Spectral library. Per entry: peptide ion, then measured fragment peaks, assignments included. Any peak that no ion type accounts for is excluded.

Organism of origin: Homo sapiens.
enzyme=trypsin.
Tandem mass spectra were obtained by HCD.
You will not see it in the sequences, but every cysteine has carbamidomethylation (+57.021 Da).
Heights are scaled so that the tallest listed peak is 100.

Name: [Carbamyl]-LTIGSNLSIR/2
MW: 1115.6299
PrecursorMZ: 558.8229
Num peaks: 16
187.1436 12 TI-CO internal
197.1283 8 TI-H2O internal
215.1385 7 TI internal
240.1335 22 b2-H2O
258.1442 22 b2
288.2011 4 y2
353.2175 8 b3-H2O
375.2342 7 y3
488.3149 4 y4
602.3604 6 y5
689.3924 17 y6
728.4028 7 y7-H2O
742.4144 3 b7
746.4132 100 y7
859.4954 28 y8
960.5435 19 y9
Reliability: 99%

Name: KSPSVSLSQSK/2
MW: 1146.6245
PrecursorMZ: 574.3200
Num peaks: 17
129.1017 100 y1-H2O
130.0860 4 y1-NH3
147.1118 4 y1
198.1225 11 b2-H2O
199.1071 6 b2-NH3
216.1332 22 b2
234.1446 5 y2
449.2331 20 y4
466.7541 38 y9++
484.2717 6 PSVSL internal
565.3090 7 precursor-H2O++
565.8084 7 precursor-NH3++
649.3491 37 y6
748.4189 21 y7
835.4473 24 y8
932.4984 81 y9
1019.5281 28 y10
Reliability: 90%

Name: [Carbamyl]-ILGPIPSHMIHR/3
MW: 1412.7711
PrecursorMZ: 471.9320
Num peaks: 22
110.0717 14 H immonium
127.0867 13 GP-CO internal
129.1025 85 a1
155.0820 25 GP internal
157.0973 59 b1
175.1192 14 y1
183.1495 33 PI-CO internal
211.1441 4 PI internal
268.1656 16 LGP internal
270.1815 17 b2
312.1787 4 y2
327.2044 4 b3
347.1851 15 y5++
390.7007 4 y6++
439.2266 83 y7++
495.7697 11 y8++
544.2938 15 y9++
556.3030 6 y4
572.8056 58 y10++
629.3469 35 y11++
780.3933 6 y6
877.4466 100 y7
Reliability: 99%

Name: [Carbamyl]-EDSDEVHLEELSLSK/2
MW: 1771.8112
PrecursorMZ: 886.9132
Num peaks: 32
129.1023 36 y1-H2O
130.0863 19 y1-NH3
147.1130 47 y1
173.0558 45 b1
216.1344 23 y2-H2O
234.1448 100 y2
245.0768 22 DE internal
251.1500 17 HL internal
288.0827 33 b2
332.1091 24 SDE internal
347.2289 21 y3
434.2612 37 y4
447.1361 24 DSDE internal
472.1307 18 b4-H2O
490.1411 33 b4
509.2352 16 HLEE internal
528.2910 34 y9++
547.3456 16 y5
619.1858 24 b5
676.3882 12 y6
691.3431 15 y12-NH3++
743.3764 15 y13++
788.4060 16 y7-NH3
805.4306 37 y7
855.3119 28 b7
918.5150 42 y8
968.3937 17 b8
1055.5728 75 y9
1154.6453 17 y10
1226.4833 23 b10
1408.5864 19 b12-H2O
1426.6031 12 b12
Reliability: 99%

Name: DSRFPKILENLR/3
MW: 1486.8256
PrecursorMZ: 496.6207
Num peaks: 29
120.0818 3 F immonium
175.0724 3 a2
175.1204 10 y1
226.1567 13 PK internal
288.2042 4 y2
302.1498 4 b5++
356.2212 7 ILE internal
357.1815 3 LEN internal
359.1700 17 b3
366.1976 8 b6++
385.2209 4 y3-NH3
391.2121 4 SRF internal
402.2491 19 y3
413.7354 18 b7-H2O++
422.7407 22 b7++
458.2765 9 y11+++
478.2430 8 a4
506.2397 39 b4
513.2803 5 y4-H2O
529.3294 5 RFPK internal
531.2928 49 y4
603.2961 3 b5
627.3520 4 y5-NH3
644.3777 100 y5
731.3895 47 b6
757.4627 33 y6
816.4827 3 a7
844.4754 4 b7
885.5656 4 y7
Reliability: 98%

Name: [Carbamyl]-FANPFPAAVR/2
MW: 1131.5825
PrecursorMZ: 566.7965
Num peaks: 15
191.0811 39 b1
217.1329 9 PF-CO internal
245.1280 6 PF internal
257.1601 5 y5++
262.1177 17 b2
376.1596 3 b3
379.2206 9 y7++
463.2497 3 y9-NH3++
496.2861 4 y5-NH3
513.3130 45 y5
660.3812 11 y6
740.4056 3 y7-NH3
757.4326 100 y7
871.4744 13 y8
942.5142 11 y9
Reliability: 99%